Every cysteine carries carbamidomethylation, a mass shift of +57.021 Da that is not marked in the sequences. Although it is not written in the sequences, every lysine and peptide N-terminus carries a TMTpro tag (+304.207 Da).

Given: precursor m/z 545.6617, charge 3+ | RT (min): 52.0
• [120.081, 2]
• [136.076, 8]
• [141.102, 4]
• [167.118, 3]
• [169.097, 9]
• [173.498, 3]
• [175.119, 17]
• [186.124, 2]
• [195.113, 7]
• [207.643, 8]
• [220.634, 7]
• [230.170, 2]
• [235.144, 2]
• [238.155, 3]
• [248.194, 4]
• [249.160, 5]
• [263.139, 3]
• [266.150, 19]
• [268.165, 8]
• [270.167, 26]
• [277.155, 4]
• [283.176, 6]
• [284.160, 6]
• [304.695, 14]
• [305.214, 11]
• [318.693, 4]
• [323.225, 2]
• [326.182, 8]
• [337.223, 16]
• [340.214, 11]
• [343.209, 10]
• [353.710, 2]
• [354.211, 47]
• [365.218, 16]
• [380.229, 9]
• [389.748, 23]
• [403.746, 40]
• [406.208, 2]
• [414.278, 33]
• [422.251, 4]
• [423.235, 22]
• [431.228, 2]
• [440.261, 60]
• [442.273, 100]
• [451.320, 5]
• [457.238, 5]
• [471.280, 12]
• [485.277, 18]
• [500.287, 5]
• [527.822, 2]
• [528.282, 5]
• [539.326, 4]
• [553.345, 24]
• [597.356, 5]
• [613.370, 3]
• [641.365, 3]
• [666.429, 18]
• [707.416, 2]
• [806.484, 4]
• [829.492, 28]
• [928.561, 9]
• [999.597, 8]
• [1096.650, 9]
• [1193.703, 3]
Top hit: HPPAVYLLPPAR
How sure: 0.99
Matched intensity: 81% | Precursor neutral mass: 1633.963 Da
Assignments:
mz,ion
136.076,immonium Y
141.102,int PA-CO
167.118,int PP-CO
169.097,int PA
175.119,y1
195.113,int PP
220.634,y4(2+)
235.144,int VY-CO
249.160,int YL-CO
263.139,int VY
266.150,int PPA
268.165,int PAV
270.167,b2(2+)
277.155,int YL
305.214,whole tag
318.693,b3(2+)
326.182,y3-NH3
343.209,y3
354.211,b4(2+)
365.218,int PPAV
403.746,b5(2+)
414.278,a1
422.251,y4-H2O
423.235,y4-NH3
431.228,int PAVY
440.261,y4
442.273,b1
485.277,b6(2+)
528.282,int PPAVY
539.326,b2
553.345,y5
597.356,y11(2+)
641.365,int PPAVYL
666.429,y6
707.416,b4
806.484,b5
829.492,y7
928.561,y8
999.597,y9
1096.650,y10
1193.703,y11

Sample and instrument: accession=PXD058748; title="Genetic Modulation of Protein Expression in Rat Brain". Origin (species): Rattus norvegicus. Recorded for this sample: material: whole brain. Proteolytic enzyme: trypsin. Setup: Orbitrap Fusion, HCD.